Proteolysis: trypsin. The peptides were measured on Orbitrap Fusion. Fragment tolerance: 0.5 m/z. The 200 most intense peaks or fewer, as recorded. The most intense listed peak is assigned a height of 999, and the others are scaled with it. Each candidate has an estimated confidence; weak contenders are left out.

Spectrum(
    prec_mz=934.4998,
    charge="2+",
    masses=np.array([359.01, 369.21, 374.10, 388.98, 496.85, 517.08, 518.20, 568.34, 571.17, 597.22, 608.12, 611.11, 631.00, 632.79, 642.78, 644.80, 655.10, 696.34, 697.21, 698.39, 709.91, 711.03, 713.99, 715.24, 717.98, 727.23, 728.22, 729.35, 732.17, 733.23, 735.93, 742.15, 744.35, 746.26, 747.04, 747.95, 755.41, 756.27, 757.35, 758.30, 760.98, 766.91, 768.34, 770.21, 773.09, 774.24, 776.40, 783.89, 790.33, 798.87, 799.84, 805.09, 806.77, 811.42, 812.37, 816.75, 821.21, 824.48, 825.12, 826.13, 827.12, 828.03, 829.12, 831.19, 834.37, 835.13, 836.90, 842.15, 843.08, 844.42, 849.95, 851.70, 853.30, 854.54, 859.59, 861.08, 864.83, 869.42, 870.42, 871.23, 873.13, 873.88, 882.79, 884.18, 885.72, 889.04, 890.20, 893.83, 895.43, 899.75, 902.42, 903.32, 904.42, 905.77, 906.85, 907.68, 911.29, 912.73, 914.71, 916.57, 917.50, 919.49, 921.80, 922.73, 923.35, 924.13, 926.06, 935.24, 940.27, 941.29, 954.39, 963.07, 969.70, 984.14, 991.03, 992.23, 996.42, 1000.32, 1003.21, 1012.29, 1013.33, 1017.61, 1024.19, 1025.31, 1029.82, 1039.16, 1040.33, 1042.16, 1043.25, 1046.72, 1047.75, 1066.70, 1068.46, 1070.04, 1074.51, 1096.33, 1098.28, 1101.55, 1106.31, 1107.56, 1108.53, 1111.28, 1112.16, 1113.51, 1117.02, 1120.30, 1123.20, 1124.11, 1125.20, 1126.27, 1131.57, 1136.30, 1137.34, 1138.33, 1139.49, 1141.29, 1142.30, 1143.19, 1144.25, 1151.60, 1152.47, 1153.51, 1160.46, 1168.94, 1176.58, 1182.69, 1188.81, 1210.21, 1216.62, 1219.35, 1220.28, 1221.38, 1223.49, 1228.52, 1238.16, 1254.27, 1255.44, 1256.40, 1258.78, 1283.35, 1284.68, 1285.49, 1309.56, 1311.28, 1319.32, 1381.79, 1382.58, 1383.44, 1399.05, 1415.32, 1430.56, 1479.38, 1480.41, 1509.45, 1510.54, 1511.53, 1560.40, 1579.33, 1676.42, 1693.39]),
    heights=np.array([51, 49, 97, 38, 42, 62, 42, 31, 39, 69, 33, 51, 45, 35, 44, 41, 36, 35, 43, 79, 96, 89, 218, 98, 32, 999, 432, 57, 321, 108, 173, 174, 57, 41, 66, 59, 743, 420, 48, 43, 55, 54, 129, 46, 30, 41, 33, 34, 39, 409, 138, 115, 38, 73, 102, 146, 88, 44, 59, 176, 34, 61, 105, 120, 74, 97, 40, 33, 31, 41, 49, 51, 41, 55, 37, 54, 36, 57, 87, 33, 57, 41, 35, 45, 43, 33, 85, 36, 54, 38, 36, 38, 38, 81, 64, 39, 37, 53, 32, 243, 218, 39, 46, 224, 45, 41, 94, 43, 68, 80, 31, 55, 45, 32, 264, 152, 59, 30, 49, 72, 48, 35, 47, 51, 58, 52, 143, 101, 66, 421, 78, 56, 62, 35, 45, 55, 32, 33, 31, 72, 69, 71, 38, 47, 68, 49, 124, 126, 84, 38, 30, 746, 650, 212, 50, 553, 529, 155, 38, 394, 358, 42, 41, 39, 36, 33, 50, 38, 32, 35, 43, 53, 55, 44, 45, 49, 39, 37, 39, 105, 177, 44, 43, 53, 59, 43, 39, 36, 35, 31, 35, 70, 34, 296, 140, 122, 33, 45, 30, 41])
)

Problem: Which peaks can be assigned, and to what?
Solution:
* 388.98 = y(3)
* 517.08 = y(4)
* 727.23 = y(6)
* 826.13 = y(7)
* 940.27 = y(8)
* 1136.30 = y(10)
* 1283.35 = y(11)
* 1509.45 = y(13)
* 755.41 = y(13)^2
* 798.87 = y(14)^2
* 359.01 = b(4)
* 732.17 = b(7)
* 829.12 = b(8)
* 1042.16 = b(10)
* 1141.29 = b(11)
* 713.99 = b(7)-H2O
* 1024.19 = b(10)-H2O
* 1123.20 = b(11)-H2O
* 1221.38 = b(12)-NH3
* 926.06 = p-NH3^2
* 728.22 = y(6) M+1
* 733.23 = b(7) M+1
* 827.12 = y(7) M+1
* 1043.25 = b(10) M+1
* 1137.34 = y(10) M+1
* 1510.54 = y(13) M+1

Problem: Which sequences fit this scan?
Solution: SLASPEFPVNVPLQVDR, 0.99

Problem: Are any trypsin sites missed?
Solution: None.